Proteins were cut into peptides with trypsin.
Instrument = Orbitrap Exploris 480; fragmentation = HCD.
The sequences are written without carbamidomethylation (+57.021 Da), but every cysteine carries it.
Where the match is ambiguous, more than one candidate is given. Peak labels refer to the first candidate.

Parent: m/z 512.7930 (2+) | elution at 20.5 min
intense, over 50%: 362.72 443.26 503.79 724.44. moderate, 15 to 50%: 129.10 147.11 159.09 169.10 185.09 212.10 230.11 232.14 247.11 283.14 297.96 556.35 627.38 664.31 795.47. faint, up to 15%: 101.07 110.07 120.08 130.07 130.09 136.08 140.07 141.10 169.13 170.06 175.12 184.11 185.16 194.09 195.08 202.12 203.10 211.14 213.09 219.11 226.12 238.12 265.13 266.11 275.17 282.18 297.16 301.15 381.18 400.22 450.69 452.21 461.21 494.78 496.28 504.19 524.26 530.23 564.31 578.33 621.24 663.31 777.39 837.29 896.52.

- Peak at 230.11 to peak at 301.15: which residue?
  Peak-to-peak difference 71.04; matches alanine (A), residue mass 71.04.

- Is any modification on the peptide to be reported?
  No, none.

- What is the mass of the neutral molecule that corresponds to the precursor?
  Result 1023.571 Da; calc: (m/z − 1.00728) × 2.

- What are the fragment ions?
  a_1 at 101.07, y_1-H2O at 129.10, y_1-NH3 at 130.09, AP-CO internal at 141.10, y_1 at 147.11, AP internal at 169.10, a_2 at 202.12, LP internal at 211.14, b_2-H2O at 212.10, b_2-NH3 at 213.09, PAG internal at 226.12, b_2 at 230.11, y_3 at 275.17, PAL internal at 282.18, b_3-H2O at 283.14, PAGA internal at 297.16, b_3 at 301.15, y_8++ at 362.72, b_4-NH3 at 381.18, y_5 at 443.26, b_5-NH3 at 452.21, p-H2O++ at 503.79, y_6 at 556.35, b_6-H2O at 564.31, y_7 at 627.38, y_8 at 724.44, y_9 at 795.47, y_10 at 896.52

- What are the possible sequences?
    QTAPALPAGAK [99%]

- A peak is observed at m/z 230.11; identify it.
  Peak at m/z 230.11, assigned b_2: the first 2 residues (QT), charge 1+.